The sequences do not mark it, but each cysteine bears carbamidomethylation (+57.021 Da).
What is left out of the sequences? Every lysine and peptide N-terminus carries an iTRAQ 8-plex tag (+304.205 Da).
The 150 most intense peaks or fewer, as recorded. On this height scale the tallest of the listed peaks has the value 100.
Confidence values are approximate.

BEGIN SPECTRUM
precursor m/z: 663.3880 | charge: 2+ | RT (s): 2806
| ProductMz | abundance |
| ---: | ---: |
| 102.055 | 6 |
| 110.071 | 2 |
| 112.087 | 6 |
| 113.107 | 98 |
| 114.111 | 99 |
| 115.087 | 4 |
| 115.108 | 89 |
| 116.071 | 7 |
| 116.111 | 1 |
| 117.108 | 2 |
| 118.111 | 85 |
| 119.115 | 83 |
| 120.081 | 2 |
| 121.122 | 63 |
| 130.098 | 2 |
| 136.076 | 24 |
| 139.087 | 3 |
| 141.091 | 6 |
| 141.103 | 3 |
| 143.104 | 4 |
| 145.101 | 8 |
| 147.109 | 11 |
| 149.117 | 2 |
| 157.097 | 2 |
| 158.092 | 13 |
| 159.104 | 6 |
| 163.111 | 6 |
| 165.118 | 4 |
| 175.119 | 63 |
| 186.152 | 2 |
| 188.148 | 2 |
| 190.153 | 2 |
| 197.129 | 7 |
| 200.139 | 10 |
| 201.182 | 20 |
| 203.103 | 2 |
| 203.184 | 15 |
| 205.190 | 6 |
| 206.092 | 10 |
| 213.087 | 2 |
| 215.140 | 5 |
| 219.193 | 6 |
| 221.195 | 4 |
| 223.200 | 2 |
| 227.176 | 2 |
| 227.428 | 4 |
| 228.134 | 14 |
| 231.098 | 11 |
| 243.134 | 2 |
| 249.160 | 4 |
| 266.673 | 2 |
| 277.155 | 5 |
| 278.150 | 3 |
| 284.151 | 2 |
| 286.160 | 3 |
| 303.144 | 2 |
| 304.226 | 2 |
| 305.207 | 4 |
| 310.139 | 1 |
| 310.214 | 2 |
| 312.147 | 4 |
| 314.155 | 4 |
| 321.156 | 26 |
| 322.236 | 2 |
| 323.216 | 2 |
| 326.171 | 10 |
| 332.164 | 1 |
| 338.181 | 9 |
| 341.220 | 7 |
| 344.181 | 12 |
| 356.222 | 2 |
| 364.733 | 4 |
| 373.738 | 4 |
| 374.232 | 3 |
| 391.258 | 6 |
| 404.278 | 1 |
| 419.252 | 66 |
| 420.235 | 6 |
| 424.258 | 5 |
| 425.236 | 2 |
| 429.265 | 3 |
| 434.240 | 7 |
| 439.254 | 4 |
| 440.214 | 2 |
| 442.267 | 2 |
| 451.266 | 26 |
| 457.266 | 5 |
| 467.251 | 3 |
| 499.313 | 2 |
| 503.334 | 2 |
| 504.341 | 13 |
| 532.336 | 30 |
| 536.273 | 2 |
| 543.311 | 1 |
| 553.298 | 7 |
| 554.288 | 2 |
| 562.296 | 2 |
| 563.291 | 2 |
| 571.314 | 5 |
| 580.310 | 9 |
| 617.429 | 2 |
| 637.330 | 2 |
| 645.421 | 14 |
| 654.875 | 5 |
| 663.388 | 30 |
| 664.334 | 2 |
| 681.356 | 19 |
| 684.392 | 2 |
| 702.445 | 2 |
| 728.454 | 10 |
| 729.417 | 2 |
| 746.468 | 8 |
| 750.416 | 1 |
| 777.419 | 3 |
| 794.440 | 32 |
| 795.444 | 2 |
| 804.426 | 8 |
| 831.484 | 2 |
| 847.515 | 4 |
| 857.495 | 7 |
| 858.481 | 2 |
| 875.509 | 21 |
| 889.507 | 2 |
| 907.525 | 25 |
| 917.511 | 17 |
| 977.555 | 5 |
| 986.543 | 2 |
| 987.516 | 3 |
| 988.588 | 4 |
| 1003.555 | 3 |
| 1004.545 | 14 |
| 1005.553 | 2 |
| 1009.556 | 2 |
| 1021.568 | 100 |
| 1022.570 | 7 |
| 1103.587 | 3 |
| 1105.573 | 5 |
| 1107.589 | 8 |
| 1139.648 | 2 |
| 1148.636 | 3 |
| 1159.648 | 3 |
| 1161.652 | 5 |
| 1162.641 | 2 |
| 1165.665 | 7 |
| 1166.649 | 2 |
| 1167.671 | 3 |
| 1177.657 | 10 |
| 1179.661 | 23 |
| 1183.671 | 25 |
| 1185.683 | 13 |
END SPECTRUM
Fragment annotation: 175.12 -> y1+, 338.18 -> y2+, 451.27 -> y3+, 580.31 -> y4+, 681.36 -> y5+, 794.44 -> y6+, 907.53 -> y7+, 419.25 -> b1+, 532.34 -> b2+, 645.42 -> b3+, 746.47 -> b4+, 875.51 -> b5+, 988.59 -> b6+, 158.09 -> y1-NH3+, 321.16 -> y2-NH3+, 434.24 -> y3-NH3+, 562.30 -> y4-H2O+, 777.42 -> y6-NH3+, 889.51 -> y7-H2O+, 728.45 -> b4-H2O+, 857.50 -> b5-H2O+, 858.48 -> b5-NH3+, 391.26 -> a1+, 504.34 -> a2+, 617.43 -> a3+, 847.52 -> a5+, 654.88 -> precursor-NH3++, 663.39 -> precursor++, 197.13 -> internal LT-H2O, 203.10 -> internal TE-CO, 213.09 -> internal TE-H2O, 215.14 -> internal LT, 227.18 -> internal IL, 231.10 -> internal TE, 243.13 -> internal EI, 249.16 -> internal IY-CO, 277.16 -> internal IY, 326.17 -> internal LTE-H2O, 344.18 -> internal LTE, 457.27 -> internal ILTE, 102.06 -> E immonium, 112.09 -> R-NH3 immonium, 136.08 -> Y immonium, 113.11 -> reporter ion, 114.11 -> reporter ion, 115.11 -> reporter ion, 116.11 -> reporter ion, 117.11 -> reporter ion, 118.11 -> reporter ion, 119.12 -> reporter ion, 121.12 -> reporter ion, 795.44 -> y6+ 13C
Suggested sequence: NILTEIYR
P(correct): 0.99
Mods: only the fixed ones
Elemental formula: C53[13C]7H100N15[15N]O17
Calculated monoisotopic mass: 1324.7658 Da
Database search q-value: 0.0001
From protein: small monomeric GTPase (RAB11B, A0A452FNL4)
Location: 173-180
Taxon: Capra hircus

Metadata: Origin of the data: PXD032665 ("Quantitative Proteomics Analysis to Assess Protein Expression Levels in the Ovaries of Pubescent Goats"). Taxonomy: Capra hircus. Conditions of this sample: strain: Anhui white goat; material: ovary; itraq mix: prepubertal and pubertal ovaries. Proteins were cut into peptides with trypsin. The instrument in this experiment was Q Exactive HF.